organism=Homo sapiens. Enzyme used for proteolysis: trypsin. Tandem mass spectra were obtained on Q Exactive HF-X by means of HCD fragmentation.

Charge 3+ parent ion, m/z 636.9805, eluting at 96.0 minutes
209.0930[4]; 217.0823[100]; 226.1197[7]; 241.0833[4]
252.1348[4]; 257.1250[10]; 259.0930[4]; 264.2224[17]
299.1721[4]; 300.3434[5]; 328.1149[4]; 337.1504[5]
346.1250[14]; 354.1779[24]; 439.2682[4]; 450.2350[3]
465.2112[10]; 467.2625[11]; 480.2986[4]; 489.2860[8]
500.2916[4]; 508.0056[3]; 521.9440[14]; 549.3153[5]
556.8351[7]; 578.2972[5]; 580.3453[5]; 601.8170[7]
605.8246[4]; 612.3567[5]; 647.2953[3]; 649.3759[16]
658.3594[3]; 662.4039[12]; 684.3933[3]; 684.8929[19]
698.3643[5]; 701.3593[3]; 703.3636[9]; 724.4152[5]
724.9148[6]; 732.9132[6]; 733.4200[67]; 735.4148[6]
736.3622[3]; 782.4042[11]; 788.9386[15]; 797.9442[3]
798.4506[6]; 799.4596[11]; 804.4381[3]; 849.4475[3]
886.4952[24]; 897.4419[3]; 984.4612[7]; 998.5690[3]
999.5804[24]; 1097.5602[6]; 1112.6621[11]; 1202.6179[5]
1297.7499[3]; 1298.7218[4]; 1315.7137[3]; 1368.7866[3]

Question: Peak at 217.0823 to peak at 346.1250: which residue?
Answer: The gap equals 129.0427 and corresponds to glutamate (E), which has a residue mass of 129.0426.

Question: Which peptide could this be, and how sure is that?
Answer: SEEPAGQILSHLS(ph)SELK(+4)
Match probability: 95%

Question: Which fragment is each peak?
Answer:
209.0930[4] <?>; 217.0823[100] <b2>; 226.1197[7] <int. PAG>; 241.0833[4] <int. EE-18>
252.1348[4] <?>; 257.1250[10] <int. AGQ>; 259.0930[4] <int. EE>; 264.2224[17] <y2>
299.1721[4] <int. GQI>; 300.3434[5] <?>; 328.1149[4] <b3-18>; 337.1504[5] <?>
346.1250[14] <b3>; 354.1779[24] <int. PAGQ>; 439.2682[4] <?>; 450.2350[3] <?>
465.2112[10] <?>; 467.2625[11] <int. PAGQI>; 480.2986[4] <y4>; 489.2860[8] <?>
500.2916[4] <y9-98^2>; 508.0056[3] <?>; 521.9440[14] <y14^3>; 549.3153[5] <y5-98>
556.8351[7] <y10-98^2>; 578.2972[5] <?>; 580.3453[5] <int. PAGQIL>; 601.8170[7] <?>
605.8246[4] <y10^2>; 612.3567[5] <?>; 647.2953[3] <y5>; 649.3759[16] <y12-98^2>
658.3594[3] <?>; 662.4039[12] <y6-98>; 684.3933[3] <?>; 684.8929[19] <y13-98^2>
698.3643[5] <y12^2>; 701.3593[3] <?>; 703.3636[9] <?>; 724.4152[5] <?>
724.9148[6] <?>; 732.9132[6] <?>; 733.4200[67] <y14-98^2>; 735.4148[6] <?>
736.3622[3] <?>; 782.4042[11] <y14^2>; 788.9386[15] <?>; 797.9442[3] <y15-98^2>
798.4506[6] <y15-98^2 M+1>; 799.4596[11] <y7-98>; 804.4381[3] <?>; 849.4475[3] <?>
886.4952[24] <y8-98>; 897.4419[3] <y7>; 984.4612[7] <?>; 998.5690[3] <?>
999.5804[24] <y9-98>; 1097.5602[6] <y9>; 1112.6621[11] <y10-98>; 1202.6179[5] <?>
1297.7499[3] <y12-98>; 1298.7218[4] <?>; 1315.7137[3] <?>; 1368.7866[3] <y13-98>